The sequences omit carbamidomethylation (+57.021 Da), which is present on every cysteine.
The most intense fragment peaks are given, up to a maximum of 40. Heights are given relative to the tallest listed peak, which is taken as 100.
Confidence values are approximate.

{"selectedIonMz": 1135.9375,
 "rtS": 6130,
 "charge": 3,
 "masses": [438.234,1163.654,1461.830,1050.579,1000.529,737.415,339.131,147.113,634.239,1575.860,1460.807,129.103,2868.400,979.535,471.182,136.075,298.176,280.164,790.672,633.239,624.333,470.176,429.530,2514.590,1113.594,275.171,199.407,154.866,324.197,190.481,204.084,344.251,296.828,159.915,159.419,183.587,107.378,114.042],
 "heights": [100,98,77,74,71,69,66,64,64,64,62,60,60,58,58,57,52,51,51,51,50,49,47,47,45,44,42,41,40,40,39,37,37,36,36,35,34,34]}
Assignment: KIITSEAQELGDTTTLEDPSIIAEILSVYQK
Est. probability: 90%
Mods: none | Calculated monoisotopic mass: 3404.7814 Da | Precursor error: +2.7 ppm | Bond coverage: 12 of 30 | Taxon: Homo sapiens | Measured neutral mass: 3404.791 Da
Fragment matches: {"438.234": "y3", "1163.654": "y10", "1050.579": "y9", "1000.529": "b9", "737.415": "y6", "147.113": "y1", "1575.860": "y14", "1460.807": "y13", "129.103": "y1-H2O", "979.535": "y8", "136.075": "imm(Y)", "298.176": "int(PSI)", "280.164": "int(PSI-H2O)", "624.333": "y5", "1113.594": "b10", "275.171": "y2"}

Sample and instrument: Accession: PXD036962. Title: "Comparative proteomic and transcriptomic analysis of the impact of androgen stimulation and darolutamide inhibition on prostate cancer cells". Origin (species): Homo sapiens. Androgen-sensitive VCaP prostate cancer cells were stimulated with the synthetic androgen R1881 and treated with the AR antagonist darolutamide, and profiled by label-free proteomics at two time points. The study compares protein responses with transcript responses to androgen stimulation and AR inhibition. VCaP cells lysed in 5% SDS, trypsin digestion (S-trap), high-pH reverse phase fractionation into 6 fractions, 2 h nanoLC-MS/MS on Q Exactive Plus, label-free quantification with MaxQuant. Sample conditions: strain: VCaP; material: prostate cancer cell line. For digestion, trypsin was used. Measured on Q Exactive Plus (HCD).